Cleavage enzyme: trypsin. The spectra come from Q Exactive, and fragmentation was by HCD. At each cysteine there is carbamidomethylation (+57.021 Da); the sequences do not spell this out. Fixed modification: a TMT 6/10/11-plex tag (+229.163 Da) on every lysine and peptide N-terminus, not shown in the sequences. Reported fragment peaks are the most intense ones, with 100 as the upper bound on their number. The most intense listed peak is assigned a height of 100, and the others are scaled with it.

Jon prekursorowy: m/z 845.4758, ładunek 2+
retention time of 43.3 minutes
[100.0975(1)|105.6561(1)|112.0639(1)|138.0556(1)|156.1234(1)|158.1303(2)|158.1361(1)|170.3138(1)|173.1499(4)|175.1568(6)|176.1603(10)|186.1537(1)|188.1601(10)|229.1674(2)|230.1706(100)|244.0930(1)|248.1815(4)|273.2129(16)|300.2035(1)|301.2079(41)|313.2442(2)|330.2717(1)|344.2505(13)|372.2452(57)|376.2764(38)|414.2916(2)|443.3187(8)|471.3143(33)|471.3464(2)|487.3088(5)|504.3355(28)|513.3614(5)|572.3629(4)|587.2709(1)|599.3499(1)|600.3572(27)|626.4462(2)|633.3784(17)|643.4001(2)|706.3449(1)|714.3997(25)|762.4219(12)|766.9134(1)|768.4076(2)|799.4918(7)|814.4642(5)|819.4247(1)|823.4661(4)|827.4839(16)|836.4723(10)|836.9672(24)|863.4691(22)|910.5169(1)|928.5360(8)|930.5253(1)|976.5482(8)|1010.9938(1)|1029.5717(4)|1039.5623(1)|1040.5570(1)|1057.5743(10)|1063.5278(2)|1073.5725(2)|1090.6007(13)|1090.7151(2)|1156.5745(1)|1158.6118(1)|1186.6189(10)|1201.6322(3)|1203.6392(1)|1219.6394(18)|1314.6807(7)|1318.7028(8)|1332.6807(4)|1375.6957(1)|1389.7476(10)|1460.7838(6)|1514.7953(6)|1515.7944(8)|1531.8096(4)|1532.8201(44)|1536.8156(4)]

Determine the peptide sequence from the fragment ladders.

For the precursor at m/z 845.4758 in charge state 2+, the neutral mass is 1688.937 Da.

y ladder, read from the C-terminal end, beginning with water plus a proton (19.018):
y1 376.2764: +357.2586 = K(+229.16)
y2 504.3355: +128.0591 = Q
y3 633.3784: +129.0429 = E
y4 762.4219: +129.0435 = E
y5 863.4691: +101.0472 = T
y6 976.5482: +113.0791 = L/I
y7 1090.6007: +114.0525 = N
y8 1219.6394: +129.0387 = E
y9 1318.7028: +99.0634 = V
y10 1389.7476: +71.0448 = A
Gap from the last y ion to MH+: 300.20 = A with the terminal +229.16

With a proton (1.007) as the starting point, the b ladder from the N-terminus reads:
b1 301.2079: +300.2006 = A with the terminal +229.16
b2 372.2452: +71.0373 = A
b3 471.3143: +99.0691 = V
b4 600.3572: +129.0429 = E
b5 714.3997: +114.0425 = N
b6 827.4839: +113.0842 = L/I
b7 928.5360: +101.0521 = T
b8 1057.5743: +129.0383 = E
b9 1186.6189: +129.0446 = E
b10 1314.6807: +128.0618 = Q
MH+ - H2O - last b ion: 357.25 = K(+229.16)

The sequence assigned to this spectrum is AAVENLTEEQK, and its computed mass is 1688.935 Da. The ladders do not distinguish L from I.

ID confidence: near certain
Annotated peaks: intact tag = 230.1706, internal EN = 244.0930, a1 = 273.2129, b1 = 301.2079, a2 = 344.2505, b2 = 372.2452, y1 = 376.2764, a3 = 443.3187, b3 = 471.3143, y2-NH3 = 487.3088, y2 = 504.3355, a4 = 572.3629, b4 = 600.3572, y3 = 633.3784, b5 = 714.3997, y4 = 762.4219, a6 = 799.4918, b6 = 827.4839, prec-H2O++ = 836.4723, prec-NH3++ = 836.9672, y5 = 863.4691, b7-H2O = 910.5169, b7 = 928.5360, y6 = 976.5482, b8-H2O = 1039.5623, b8-NH3 = 1040.5570, b8 = 1057.5743, y7-NH3 = 1073.5725, y7 = 1090.6007, b9 = 1186.6189, y8-H2O = 1201.6322, y8 = 1219.6394, b10 = 1314.6807, y9 = 1318.7028, y10 = 1389.7476